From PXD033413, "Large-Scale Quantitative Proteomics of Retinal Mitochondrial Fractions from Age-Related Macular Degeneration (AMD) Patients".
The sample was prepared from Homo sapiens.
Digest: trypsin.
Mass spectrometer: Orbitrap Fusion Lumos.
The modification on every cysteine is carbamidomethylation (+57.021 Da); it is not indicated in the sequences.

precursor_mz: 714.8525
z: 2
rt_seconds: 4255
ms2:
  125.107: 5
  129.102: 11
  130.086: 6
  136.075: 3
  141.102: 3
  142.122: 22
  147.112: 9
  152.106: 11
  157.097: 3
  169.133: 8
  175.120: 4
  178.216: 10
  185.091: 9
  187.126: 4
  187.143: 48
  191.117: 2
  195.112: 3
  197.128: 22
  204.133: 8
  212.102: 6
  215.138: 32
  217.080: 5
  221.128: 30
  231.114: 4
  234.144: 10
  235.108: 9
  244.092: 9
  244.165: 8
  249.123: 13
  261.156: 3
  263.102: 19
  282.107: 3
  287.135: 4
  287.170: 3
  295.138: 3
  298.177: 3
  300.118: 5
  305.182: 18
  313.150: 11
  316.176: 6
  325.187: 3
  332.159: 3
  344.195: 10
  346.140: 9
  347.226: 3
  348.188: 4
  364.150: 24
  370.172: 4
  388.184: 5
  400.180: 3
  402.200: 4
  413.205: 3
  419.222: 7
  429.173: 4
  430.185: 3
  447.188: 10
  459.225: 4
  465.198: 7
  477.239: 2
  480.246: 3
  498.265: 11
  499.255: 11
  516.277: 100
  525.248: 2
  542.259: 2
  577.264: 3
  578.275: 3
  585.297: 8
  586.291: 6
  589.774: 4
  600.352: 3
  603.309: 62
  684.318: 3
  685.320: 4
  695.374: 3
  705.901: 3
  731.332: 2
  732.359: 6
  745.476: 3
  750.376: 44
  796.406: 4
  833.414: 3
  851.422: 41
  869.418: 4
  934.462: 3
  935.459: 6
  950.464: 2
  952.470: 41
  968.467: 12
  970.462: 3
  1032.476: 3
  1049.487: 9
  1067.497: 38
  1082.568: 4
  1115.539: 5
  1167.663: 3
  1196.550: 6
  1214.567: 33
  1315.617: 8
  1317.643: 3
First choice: LTFDTTFSPNTGK, probability 0.99
Mods: none
Calculated mass: 1427.6933 Da
Mass error: -2.0 ppm
Bond coverage: 12 of 12
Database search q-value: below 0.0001
Protein match: Non-selective voltage-gated ion channel VDAC2 (VDAC2, P45880)
Protein positions: 108-120
Species: Homo sapiens
Order not shown by the fragments: none
Peak annotations:
- 129.102: y1-H2O
- 130.086: y1-NH3
- 147.112: y1
- 157.097: int(SP-CO)
- 185.091: int(SP)
- 187.143: a2
- 197.128: b2-H2O
- 204.133: y2
- 212.102: int(PN)
- 215.138: b2
- 217.080: int(DT)
- 221.128: int(TF-CO)
- 231.114: int(TF-H2O)
- 235.108: int(FS)
- 249.123: int(TF)
- 263.102: int(FD)
- 287.170: y3-H2O
- 295.138: int(PNT-H2O)
- 305.182: y3
- 313.150: int(PNT)
- 332.159: int(FSP)
- 344.195: b3-H2O
- 346.140: int(TFD-H2O)
- 364.150: int(TFD)
- 370.172: int(PNTG)
- 400.180: int(SPNT)
- 402.200: y4-NH3
- 419.222: y4
- 459.225: b4-H2O
- 465.198: int(TFDT)
- 477.239: b4
- 498.265: y5-H2O
- 499.255: y5-NH3
- 516.277: y5
- 525.248: y10-H2O^2
- 578.275: b5
- 585.297: y6-H2O
- 603.309: y6
- 732.359: y7-H2O
- 750.376: y7
- 833.414: y8-H2O
- 851.422: y8
- 934.462: y9-H2O
- 952.470: y9
- 1049.487: y10-H2O
- 1067.497: y10
- 1196.550: y11-H2O
- 1214.567: y11
- 1315.617: y12